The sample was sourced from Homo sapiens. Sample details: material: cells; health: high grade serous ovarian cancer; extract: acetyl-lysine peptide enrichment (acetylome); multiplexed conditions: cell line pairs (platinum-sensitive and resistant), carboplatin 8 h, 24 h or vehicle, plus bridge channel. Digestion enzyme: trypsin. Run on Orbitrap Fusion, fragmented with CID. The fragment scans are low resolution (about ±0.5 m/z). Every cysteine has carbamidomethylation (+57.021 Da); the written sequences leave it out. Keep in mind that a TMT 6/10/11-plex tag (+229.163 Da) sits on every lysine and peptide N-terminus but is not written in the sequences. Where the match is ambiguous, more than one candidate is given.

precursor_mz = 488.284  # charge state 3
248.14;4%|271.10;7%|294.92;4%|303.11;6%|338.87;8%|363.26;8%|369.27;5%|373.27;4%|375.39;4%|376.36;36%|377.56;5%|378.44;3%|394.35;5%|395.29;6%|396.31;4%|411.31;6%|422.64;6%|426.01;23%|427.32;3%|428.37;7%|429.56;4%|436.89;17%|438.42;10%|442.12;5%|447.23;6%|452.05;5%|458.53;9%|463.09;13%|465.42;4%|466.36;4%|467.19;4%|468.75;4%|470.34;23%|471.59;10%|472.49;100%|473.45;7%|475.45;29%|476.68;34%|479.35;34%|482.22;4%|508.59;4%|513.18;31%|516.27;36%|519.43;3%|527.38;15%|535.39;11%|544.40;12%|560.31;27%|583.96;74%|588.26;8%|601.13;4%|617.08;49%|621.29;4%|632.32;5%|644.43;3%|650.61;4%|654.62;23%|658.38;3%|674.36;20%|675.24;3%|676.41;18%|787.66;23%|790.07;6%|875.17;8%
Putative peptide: LLAFLYSGGHR (confidence 99%)
Formula: C66[13C]4H108N17[15N]O16; Backbone bonds with an ion: 6 of 10; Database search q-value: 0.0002; Organism: Homo sapiens; Stretches of unproven order: L1-A3, G9-R11
Identified fragments: 338.87 -> y(6)^2, 369.27 -> y(3), 395.29 -> y(7)^2, 426.01 -> y(4), 428.37 -> a(2), 438.42 -> b(2)-H2O, 468.75 -> y(8)^2, 513.18 -> y(5), 527.38 -> b(3), 674.36 -> b(4), 675.24 -> b(4) isotope, 676.41 -> y(6), 787.66 -> b(5)